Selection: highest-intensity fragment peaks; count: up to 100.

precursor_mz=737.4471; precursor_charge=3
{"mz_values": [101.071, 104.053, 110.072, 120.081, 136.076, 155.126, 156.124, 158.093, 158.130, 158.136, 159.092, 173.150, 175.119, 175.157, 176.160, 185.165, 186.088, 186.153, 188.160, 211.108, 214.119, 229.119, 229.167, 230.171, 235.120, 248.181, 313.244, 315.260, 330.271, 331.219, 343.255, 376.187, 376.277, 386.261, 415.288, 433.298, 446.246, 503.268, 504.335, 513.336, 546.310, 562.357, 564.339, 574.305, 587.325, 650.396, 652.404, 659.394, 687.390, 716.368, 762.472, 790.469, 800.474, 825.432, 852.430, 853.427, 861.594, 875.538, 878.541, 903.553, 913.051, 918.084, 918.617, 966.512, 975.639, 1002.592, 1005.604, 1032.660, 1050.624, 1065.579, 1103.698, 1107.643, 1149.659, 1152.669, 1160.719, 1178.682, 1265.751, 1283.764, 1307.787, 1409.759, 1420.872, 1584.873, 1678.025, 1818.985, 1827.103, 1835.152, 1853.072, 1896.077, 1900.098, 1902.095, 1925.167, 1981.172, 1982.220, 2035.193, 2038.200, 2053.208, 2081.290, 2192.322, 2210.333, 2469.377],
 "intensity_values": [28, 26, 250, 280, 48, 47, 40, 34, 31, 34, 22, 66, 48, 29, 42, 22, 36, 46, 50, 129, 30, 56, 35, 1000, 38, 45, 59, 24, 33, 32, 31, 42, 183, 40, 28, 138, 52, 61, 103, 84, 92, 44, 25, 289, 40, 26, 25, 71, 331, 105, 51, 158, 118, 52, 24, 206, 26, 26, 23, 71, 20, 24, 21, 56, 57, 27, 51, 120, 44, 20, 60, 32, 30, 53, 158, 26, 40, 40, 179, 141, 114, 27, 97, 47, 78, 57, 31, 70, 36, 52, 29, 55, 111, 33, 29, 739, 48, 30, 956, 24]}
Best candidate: (ac)-SVFGK(tmt)LFGAGGGK(tmt)AGK(tmt)
Probability: 99%
PTMs: acetylation on the N-terminus, a TMT 6/10/11-plex tag on K5, a TMT 6/10/11-plex tag on K13 and a TMT 6/10/11-plex tag on K16
Share of listed intensity explained: 48%
Backbone bonds with an ion: 14 of 15
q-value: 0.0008
Source protein: Charged multivesicular body protein 4b (CHMP4B, Q9H444)
Residues: 2-17
Observed mass: 2209.319 Da
Order taken from the database: G4-K5
Peak labels: {"120.08": "imm F", "186.09": "internal-GAG", "211.11": "b2-18", "229.12": "b2", "230.17": "intact tag", "376.19": "b3", "376.28": "y1", "415.29": "y2-18", "433.30": "y2", "504.34": "y3", "562.36": "internal-FGK(tmt)", "762.47": "a5", "790.47": "b5", "861.59": "y4", "903.55": "b6", "918.08": "y13^2", "918.62": "y5", "975.64": "y6", "1032.66": "y7", "1050.62": "b7", "1103.70": "y8", "1107.64": "b8", "1160.72": "y9", "1178.68": "b9", "1307.79": "y10", "1420.87": "y11", "1835.15": "y13", "1982.22": "y14", "2081.29": "y15", "2210.33": "p"}

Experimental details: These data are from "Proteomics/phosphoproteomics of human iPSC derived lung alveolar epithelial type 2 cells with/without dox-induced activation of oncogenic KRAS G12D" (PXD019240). Species of origin: Homo sapiens. Cleavage enzyme: trypsin. MS used: Q Exactive HF-X. Where isotope peaks gave a fragment's charge, it was converted to its singly charged m/z.